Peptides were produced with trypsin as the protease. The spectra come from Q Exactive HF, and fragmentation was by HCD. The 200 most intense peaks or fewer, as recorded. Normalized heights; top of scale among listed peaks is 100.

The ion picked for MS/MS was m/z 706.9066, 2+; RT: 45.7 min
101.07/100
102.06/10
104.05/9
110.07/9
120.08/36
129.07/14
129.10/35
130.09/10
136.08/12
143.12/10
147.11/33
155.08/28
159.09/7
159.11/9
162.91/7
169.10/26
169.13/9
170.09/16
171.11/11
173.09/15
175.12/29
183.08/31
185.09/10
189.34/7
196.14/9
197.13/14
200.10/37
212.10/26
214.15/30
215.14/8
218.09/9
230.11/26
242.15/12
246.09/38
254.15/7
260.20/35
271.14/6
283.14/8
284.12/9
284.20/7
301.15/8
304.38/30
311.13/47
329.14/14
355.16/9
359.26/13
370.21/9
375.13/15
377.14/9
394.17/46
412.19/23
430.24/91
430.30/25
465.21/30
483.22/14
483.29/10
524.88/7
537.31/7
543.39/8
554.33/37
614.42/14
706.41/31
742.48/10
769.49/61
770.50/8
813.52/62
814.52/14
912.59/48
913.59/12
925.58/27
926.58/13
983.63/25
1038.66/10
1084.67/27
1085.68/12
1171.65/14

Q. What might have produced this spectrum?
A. EAQTAVAQALAVLK - near certain

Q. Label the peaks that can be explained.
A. 147.11 y1, 260.20 y2, 359.26 y3, 430.30 y4, 543.39 y5, 614.42 y6, 742.48 y7, 813.52 y8, 912.59 y9, 983.63 y10, 1084.67 y11, 329.14 b3, 129.10 y1-H2O, 130.09 y1-NH3, 183.08 b2-H2O, 311.13 b3-H2O, 412.19 b4-H2O, 483.22 b5-H2O, 102.06 a1, 173.09 a2, 301.15 a3, 242.15 int(AVA), 284.20 int(LAV), 101.07 Q immonium, 814.52 y8+i, 913.59 y9+i, 1085.68 y11+i

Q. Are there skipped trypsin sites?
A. None.

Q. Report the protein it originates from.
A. Uncharacterized protein (PCOR1329_LOCUS69069, A0ABN9WQA5, Prorocentrum cordatum), residues 521 to 534.

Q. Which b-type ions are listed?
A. b3.

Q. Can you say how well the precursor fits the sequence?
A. Error in ppm: -3.4 (calculated m/z 706.9090).